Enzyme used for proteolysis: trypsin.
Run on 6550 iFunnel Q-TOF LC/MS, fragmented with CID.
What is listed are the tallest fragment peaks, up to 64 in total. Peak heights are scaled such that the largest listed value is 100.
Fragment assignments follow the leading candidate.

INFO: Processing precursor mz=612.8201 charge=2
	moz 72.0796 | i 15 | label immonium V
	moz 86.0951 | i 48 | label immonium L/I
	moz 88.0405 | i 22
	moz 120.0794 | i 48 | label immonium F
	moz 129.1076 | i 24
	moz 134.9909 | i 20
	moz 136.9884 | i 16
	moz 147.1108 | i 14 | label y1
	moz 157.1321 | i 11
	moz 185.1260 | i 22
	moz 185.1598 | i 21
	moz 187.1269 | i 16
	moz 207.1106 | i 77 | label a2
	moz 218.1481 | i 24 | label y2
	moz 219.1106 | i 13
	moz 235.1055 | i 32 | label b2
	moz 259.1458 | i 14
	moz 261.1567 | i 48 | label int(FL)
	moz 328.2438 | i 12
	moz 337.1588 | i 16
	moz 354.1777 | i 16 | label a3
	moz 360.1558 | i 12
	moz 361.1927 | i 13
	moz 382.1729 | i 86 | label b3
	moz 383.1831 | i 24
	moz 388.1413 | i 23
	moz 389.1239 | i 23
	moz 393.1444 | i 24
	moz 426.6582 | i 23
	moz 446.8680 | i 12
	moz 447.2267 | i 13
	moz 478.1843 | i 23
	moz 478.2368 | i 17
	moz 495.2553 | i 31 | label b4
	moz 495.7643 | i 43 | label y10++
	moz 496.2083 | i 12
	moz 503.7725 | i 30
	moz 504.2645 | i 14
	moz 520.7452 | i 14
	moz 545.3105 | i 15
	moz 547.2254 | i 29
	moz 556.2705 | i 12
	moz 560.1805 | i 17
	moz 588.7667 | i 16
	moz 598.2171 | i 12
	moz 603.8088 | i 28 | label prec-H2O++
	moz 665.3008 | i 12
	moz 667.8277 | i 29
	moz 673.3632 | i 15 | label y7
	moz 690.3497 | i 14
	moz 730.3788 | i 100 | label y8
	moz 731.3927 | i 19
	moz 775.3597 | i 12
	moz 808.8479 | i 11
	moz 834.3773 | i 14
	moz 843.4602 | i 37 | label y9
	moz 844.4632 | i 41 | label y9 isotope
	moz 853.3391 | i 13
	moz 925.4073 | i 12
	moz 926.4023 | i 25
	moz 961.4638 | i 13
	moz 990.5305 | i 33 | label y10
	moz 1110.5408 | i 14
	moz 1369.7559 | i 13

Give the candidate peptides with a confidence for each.
1. SFFLGQVGNGAK (confidence 0.99)

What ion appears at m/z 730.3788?
It is y8 at m/z 730.3788: the last 8 residues (GQVGNGAK), charge 1+.

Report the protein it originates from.
Putative oxidoreductase (L484_027144, W9S144, Morus notabilis), residues 157 to 168.